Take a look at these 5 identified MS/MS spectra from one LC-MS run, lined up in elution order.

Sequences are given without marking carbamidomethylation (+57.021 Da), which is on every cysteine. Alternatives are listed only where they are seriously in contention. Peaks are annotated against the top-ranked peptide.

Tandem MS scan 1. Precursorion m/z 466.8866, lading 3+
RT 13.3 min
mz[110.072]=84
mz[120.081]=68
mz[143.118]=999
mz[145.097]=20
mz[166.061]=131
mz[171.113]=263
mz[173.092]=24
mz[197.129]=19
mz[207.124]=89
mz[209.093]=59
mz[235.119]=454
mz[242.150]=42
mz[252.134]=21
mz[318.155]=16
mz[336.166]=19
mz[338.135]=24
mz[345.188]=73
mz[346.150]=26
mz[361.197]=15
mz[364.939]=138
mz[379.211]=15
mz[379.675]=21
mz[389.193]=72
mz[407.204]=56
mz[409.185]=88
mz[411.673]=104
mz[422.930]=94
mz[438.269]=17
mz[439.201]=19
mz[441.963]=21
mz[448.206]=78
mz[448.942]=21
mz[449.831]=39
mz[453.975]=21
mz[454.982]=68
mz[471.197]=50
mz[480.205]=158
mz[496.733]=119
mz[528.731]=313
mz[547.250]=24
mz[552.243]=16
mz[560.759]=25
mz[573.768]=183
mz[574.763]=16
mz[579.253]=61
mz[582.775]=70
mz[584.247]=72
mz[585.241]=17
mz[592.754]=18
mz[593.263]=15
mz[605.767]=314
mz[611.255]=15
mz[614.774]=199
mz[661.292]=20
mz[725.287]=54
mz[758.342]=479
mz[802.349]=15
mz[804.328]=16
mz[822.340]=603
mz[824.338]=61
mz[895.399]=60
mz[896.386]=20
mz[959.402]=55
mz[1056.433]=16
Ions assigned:
- y3 +SM[+15.9949]R, 409.19
- y5 +SD, 611.26
- y6 +N, 725.29
- y7 +P, 822.34
- y7++, 411.67
- y8 +H, 959.40
- y8++, 480.21
- y9++ +P, 528.73
- y10++ +T, 579.25
- y11++ +A, 614.77
- b2 +GL, 171.11
- b3 +A, 242.15
- y3-CH4SO, 345.19
- y5-CH4SO, 547.25
- y6-CH4SO, 661.29
- y7-CH4SO, 758.34
- y7-H2O, 804.33
- y7-CH4SO++, 379.68
- y8-CH4SO, 895.40
- y8-CH4SO++, 448.21
- y8-H2O++, 471.20
- y9-CH4SO++, 496.73
- y11-CH4SO++, 582.78
- y11-H2O++, 605.77
- a2, 143.12
- internal-AT-CO, 145.10
- internal-AT, 173.09
- internal-PH-CO, 207.12
- internal-PH, 235.12
- internal-TPH-H2O, 318.16
- internal-TPH, 336.17
- internal-ATPH, 407.20
- immonium H, 110.07
Shortlist:
1. GLATPHPNSDSM[+15.9949]R (firm, 99%)
Mods: oxidation on M12
Explained intensity: 79%
Protein's organism: Homo sapiens
Order not shown by the fragments: G1-L2, S9-D10, S11-R13

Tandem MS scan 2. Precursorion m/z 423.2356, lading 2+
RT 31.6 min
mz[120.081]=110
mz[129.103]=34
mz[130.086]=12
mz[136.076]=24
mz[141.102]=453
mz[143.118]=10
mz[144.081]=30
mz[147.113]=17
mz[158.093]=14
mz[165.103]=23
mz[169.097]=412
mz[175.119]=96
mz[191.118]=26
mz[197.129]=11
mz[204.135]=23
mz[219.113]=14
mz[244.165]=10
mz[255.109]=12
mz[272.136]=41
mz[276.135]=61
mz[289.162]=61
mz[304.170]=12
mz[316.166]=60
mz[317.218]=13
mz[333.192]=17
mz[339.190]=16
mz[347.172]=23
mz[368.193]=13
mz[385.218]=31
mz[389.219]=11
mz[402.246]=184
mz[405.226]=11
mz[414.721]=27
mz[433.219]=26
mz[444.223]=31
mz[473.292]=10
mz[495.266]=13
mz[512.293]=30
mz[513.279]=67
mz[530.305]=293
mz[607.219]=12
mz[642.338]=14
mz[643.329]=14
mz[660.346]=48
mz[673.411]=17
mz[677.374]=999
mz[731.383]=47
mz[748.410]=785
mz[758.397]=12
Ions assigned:
- y1 +R, 175.12
- y2 +N, 289.16
- y3 +L, 402.25
- y4 +Q, 530.31
- y5 +F, 677.37
- y5++, 339.19
- y6 +A, 748.41
- b2 +PA, 169.10
- b3 +F, 316.17
- b4 +Q, 444.22
- y1-NH3, 158.09
- y2-NH3, 272.14
- y3-NH3, 385.22
- y4-H2O, 512.29
- y4-NH3, 513.28
- y5-NH3, 660.35
- y6-NH3, 731.38
- a2, 141.10
- precursor-NH3++, 414.72
- internal-AF-CO, 191.12
- internal-AF, 219.11
- internal-FQ, 276.14
- internal-AFQ, 347.17
- internal-FQL, 389.22
- immonium F, 120.08
Shortlist:
1. PAFQLNR (firm, 99%)
Mods: none
Explained intensity: 91%
Protein's organism: Homo sapiens
Order not shown by the fragments: none

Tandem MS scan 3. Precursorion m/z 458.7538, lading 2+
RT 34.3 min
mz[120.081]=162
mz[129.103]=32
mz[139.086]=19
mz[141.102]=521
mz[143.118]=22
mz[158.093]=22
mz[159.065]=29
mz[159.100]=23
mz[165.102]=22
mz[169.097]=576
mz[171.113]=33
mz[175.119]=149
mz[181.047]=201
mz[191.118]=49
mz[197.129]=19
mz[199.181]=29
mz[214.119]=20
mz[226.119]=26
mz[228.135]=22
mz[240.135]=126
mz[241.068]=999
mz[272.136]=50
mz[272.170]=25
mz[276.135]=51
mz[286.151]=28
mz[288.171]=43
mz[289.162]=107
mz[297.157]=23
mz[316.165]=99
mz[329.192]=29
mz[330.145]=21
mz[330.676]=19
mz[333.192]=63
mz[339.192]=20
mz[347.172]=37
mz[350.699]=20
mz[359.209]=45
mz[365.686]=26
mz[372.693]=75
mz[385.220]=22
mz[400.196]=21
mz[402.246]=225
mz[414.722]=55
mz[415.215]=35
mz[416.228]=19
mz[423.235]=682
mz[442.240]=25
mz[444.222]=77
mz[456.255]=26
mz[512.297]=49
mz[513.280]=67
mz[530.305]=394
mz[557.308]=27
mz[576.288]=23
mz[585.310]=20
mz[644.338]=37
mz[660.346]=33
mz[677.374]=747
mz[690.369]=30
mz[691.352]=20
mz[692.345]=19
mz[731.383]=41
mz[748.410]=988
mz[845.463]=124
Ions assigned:
- y1 +R, 175.12
- y2 +N, 289.16
- y3 +L, 402.25
- y4 +Q, 530.31
- y5 +F, 677.37
- y5++, 339.19
- y6 +A, 748.41
- y7 +P, 845.46
- y7++, 423.24
- b2 +AP, 169.10
- b3 +A, 240.14
- y1-NH3, 158.09
- y2-NH3, 272.14
- y3-NH3, 385.22
- y4-H2O, 512.30
- y4-NH3, 513.28
- y5-NH3, 660.35
- y5-NH3++, 330.68
- y6-NH3, 731.38
- y7-NH3++, 414.72
- a2, 141.10
- internal-LN, 228.14
- internal-FQ, 276.14
- internal-PAF, 316.17
- internal-AFQ, 347.17
- internal-PAFQ, 444.22
- internal-PAFQL, 557.31
- immonium F, 120.08
Shortlist:
1. APAFQLNR (firm, 99%)
Mods: none
Explained intensity: 71%
Protein's organism: Homo sapiens
Order not shown by the fragments: none

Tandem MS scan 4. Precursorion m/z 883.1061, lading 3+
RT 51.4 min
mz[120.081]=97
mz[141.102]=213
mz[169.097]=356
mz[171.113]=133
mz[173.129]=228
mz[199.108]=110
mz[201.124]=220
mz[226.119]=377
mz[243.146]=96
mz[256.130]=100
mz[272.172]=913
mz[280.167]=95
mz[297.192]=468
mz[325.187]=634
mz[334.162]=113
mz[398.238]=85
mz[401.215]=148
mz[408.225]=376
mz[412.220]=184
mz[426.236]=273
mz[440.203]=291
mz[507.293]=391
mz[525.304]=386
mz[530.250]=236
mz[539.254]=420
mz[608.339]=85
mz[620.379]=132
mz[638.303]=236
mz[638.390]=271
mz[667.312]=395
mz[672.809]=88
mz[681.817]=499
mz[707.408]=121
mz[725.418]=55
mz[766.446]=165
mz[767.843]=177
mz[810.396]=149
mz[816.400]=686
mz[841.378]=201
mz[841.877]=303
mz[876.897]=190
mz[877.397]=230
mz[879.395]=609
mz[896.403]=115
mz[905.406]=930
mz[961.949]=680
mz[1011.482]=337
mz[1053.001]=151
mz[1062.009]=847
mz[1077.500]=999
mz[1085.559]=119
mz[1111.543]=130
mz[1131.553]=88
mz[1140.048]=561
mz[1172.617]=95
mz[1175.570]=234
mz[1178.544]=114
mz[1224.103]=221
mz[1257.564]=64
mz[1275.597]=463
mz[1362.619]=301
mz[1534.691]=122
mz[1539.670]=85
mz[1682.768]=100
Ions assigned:
- y2 +PR, 272.17
- y3 +E, 401.22
- y5 +HE, 667.31
- y5++, 334.16
- y7 +PD, 879.40
- y7++, 440.20
- y9 +PT, 1077.50
- y9++, 539.25
- y10 +T, 1178.54
- y11 +P, 1275.60
- y11++, 638.30
- y12 +S, 1362.62
- y12++, 681.82
- y14 +GD, 1534.69
- y14++, 767.84
- y15++ +F, 841.38
- y16++ +A, 876.90
- y17++ +G, 905.41
- y18++ +L, 961.95
- y19++ +V, 1011.48
- y20++ +T, 1062.01
- y21++ +V, 1111.54
- y22++ +G, 1140.05
- y23++ +A, 1175.57
- y24++ +P, 1224.10
- y24+++, 816.40
- b2 +LS, 201.12
- b5 +PAG, 426.24
- b6 +V, 525.30
- b8 +TV, 725.42
- y12-H2O++, 672.81
- y17-H2O++, 896.40
- y20-H2O++, 1053.00
- b3-H2O, 280.17
- b5-H2O, 408.23
- b6-H2O, 507.29
- b7-H2O, 608.34
- b8-H2O, 707.41
- a2, 173.13
- a5, 398.24
- internal-PA-CO, 141.10
- internal-PA, 169.10
- internal-LG, 171.11
- internal-PT, 199.11
- internal-PAG, 226.12
- internal-SPA, 256.13
- internal-PAGV, 325.19
- immonium F, 120.08
- y15++ isotope, 841.88
- y16++ isotope, 877.40
Shortlist:
1. LSPAGVTVLGAFGDSPTPTPDHEEPR (firm, 99%)
Mods: none
Explained intensity: 88%
Protein's organism: Homo sapiens
Order not shown by the fragments: L1-S2, G13-D14, P18-T19, P20-D21, H22-E23, P25-R26

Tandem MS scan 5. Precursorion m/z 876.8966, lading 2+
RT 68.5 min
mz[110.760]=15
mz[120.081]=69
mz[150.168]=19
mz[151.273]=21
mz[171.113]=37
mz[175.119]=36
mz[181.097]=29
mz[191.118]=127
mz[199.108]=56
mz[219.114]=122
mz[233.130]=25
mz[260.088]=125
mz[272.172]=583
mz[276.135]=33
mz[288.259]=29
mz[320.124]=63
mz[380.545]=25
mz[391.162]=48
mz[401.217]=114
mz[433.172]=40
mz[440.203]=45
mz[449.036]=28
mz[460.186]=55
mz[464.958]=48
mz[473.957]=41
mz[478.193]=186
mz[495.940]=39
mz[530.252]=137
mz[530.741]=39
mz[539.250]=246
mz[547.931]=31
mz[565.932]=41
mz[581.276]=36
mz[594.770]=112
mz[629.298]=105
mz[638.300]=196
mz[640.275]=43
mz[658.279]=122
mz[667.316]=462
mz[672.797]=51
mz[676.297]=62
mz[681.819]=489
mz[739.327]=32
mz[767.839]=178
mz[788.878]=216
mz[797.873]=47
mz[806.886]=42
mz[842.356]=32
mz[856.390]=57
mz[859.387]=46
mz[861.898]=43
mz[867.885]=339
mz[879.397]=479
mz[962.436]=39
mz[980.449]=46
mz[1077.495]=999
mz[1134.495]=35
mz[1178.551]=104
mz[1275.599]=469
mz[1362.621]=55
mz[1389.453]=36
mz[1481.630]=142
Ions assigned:
- y1 +R, 175.12
- y2 +P, 272.17
- y3 +E, 401.22
- y4 +E, 530.25
- y5 +H, 667.32
- y7 +PD, 879.40
- y8 +T, 980.45
- y9 +P, 1077.50
- y9++, 539.25
- y10 +T, 1178.55
- y11 +P, 1275.60
- y11++, 638.30
- y12 +S, 1362.62
- y12++, 681.82
- y13++ +D, 739.33
- y14++ +G, 767.84
- b2 +AF, 219.11
- b3 +G, 276.14
- b4 +D, 391.16
- b5 +S, 478.19
- b7 +PT, 676.30
- b14, 1481.63
- y8-H2O, 962.44
- y9-NH3++, 530.74
- y11-H2O++, 629.30
- b5-H2O, 460.19
- b7-H2O, 658.28
- b9-H2O, 856.39
- a2, 191.12
- precursor-H2O++, 867.89
- internal-PT-CO, 171.11
- internal-PT-H2O, 181.10
- internal-PT, 199.11
- internal-GDS, 260.09
- internal-FGD, 320.12
- immonium F, 120.08
Shortlist:
1. AFGDSPTPTPDHEEPR (firm, 99%)
Mods: none
Explained intensity: 85%
Protein's organism: Homo sapiens
Order not shown by the fragments: A1-F2, P10-D11

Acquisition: This sample is of Homo sapiens origin. Fragmentation by HCD.